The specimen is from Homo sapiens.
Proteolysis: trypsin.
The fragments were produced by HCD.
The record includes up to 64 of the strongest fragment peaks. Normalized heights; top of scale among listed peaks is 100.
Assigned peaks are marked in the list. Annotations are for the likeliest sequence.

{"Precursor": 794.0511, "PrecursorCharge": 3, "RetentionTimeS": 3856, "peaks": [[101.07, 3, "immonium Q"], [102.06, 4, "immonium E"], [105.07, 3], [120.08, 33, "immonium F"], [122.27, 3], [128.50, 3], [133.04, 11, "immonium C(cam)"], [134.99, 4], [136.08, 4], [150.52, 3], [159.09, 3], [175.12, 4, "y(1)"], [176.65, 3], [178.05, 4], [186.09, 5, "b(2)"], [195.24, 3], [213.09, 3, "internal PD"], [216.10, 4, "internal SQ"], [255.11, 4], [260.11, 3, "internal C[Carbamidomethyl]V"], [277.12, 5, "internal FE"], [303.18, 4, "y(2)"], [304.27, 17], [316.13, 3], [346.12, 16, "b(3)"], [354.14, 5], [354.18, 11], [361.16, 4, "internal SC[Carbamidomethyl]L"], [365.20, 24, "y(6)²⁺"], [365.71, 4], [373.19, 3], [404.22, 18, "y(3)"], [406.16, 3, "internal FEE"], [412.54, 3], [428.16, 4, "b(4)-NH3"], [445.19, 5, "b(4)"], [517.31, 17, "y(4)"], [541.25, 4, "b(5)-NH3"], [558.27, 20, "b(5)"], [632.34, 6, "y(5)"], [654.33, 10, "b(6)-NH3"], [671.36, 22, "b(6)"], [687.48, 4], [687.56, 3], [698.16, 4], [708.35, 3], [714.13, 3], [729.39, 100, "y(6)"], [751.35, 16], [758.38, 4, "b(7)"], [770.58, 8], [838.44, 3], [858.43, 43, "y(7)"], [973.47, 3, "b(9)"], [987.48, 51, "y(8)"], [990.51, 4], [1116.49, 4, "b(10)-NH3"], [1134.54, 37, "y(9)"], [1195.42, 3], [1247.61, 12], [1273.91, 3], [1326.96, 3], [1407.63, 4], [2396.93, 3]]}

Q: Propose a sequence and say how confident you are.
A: {"NAC[Carbamidomethyl]VLLSQSC[Carbamidomethyl]LFEEPDLTQR": "99%"}

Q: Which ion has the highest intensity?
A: That peak, m/z 729.39, is y(6): the last 6 residues (PDLTQR), charge 1+.